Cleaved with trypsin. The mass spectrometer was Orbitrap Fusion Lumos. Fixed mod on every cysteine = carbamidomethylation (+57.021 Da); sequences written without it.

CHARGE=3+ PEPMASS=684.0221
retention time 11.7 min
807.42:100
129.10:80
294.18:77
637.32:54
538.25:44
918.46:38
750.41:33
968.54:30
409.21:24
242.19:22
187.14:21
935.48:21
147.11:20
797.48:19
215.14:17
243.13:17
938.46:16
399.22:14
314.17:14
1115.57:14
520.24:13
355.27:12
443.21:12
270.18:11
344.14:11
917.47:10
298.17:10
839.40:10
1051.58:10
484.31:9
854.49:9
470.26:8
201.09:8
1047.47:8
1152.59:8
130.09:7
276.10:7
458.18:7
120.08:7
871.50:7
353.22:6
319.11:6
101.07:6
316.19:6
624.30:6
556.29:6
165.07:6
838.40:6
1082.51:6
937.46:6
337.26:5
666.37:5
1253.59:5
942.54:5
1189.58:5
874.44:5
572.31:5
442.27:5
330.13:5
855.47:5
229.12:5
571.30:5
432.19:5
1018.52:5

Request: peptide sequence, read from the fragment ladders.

The uncharged mass of the precursor at m/z 684.0221 (3+) is 2049.044 Da.

y series, reading in from the C-terminus, initial value water plus a proton (19.018):
y1 147.11: +128.09 = K
y2 294.18: +147.07 = F
y3 409.21: +115.03 = D
y4 538.25: +129.04 = E
y5 637.32: +99.07 = V
y6 750.41: +113.09 = L/I
y7 807.42: +57.01 = G
y8 935.48: +128.06 = Q
y9 1082.51: +147.03 = M(+15.99)
y11 1253.59: +171.08 = possibly G + N (order not shown)
From the final y ion to the whole peptide (MH+): 796.46 = a gap that this step does not resolve

Series: b; read from: N-terminus; start: a proton (1.007):
b2 242.19: +241.18 = possibly K + L/I (order not shown)
b3 355.27: +113.08 = L/I
b4 484.31: +129.04 = E
b(n) 797.48: +313.17 = a gap that this step does not resolve
b(n) 854.49: +57.01 = G
b(n) 968.54: +114.05 = N
b(n) 1115.57: +147.03 = M(+15.99)

Partial sequence: [241.18]LE[313.17]GNM(ox)QGLVEDFK. Mass does not tell L from I, so L stands for either.

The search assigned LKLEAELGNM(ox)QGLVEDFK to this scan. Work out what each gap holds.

Gap 241.18 -> LK (241.179)
Gap 313.17 -> AEL (313.164)
Whole peptide: calculated 2049.045 Da, measured 2049.044.

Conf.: 99%
Labelled peaks:
807.42	y7
129.10	y1-18
294.18	y2
637.32	y5
538.25	y4
918.46	y8-17
750.41	y6
968.54	b9
409.21	y3
242.19	b2
935.48	y8
147.11	y1
797.48	b7
215.14	LE-28 internal
243.13	LE internal
399.22	GLVE internal
314.17	LEA internal
1115.57	b10
520.24	y4-18
355.27	b3
443.21	LEAE internal
270.18	GLV internal
344.14	VED internal
917.47	y8-18
839.40	y15-18^2
1051.58	b10-64
484.31	b4
854.49	b8
201.09	EA internal
130.09	y1-17
276.10	M(ox)Q internal
120.08	imm. F
319.11	GNM(ox) internal
101.07	imm. Q
1082.51	y9
337.26	b3-18
666.37	b6-18
1253.59	y11
1189.58	y11-64
442.27	KLEA internal
330.13	EAE internal
229.12	VE internal
432.19	LGNM(ox) internal
1018.52	y9-64